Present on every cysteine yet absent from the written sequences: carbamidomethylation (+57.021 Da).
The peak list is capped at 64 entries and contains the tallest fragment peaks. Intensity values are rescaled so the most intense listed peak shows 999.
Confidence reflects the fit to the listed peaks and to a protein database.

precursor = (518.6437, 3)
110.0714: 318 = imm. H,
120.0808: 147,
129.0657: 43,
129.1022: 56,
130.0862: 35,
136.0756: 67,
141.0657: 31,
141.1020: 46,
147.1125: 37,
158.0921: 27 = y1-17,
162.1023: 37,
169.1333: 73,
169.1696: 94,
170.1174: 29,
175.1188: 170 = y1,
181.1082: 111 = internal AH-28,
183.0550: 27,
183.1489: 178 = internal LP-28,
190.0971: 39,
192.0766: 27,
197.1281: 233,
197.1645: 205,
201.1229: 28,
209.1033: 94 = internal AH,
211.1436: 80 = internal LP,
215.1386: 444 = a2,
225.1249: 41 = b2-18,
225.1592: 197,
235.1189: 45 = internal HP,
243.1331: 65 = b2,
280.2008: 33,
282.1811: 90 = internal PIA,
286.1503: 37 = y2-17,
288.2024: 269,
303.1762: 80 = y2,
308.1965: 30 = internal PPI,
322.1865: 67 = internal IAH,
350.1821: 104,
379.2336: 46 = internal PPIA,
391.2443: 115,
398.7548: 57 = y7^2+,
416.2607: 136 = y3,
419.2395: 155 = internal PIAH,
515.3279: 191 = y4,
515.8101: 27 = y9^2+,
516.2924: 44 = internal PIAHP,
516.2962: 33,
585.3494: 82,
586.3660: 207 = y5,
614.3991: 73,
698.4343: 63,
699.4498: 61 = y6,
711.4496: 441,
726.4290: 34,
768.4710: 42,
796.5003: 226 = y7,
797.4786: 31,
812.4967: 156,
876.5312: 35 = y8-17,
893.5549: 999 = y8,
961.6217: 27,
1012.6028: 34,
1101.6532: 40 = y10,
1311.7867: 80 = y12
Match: ELPIAHPPIAVLQR (99%)
Explained intensity: 58%; Backbone bonds with an ion: 11 of 13; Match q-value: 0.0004; Neutral mass: 1552.909 Da

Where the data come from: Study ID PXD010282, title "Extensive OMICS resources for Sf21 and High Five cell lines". Organisms in this study: Spodoptera frugiperda and Trichoplusia ni. Experimental condition: strain: Sf21; material: cells; extract: tryptic peptides, high pH reversed-phase prefractionated; method: MaxQuant Andromeda peak list, HCD FTMS. Proteins were cut into peptides with trypsin. Multiply charged fragments may be listed at their singly charged m/z, since the data were charge-deconvoluted.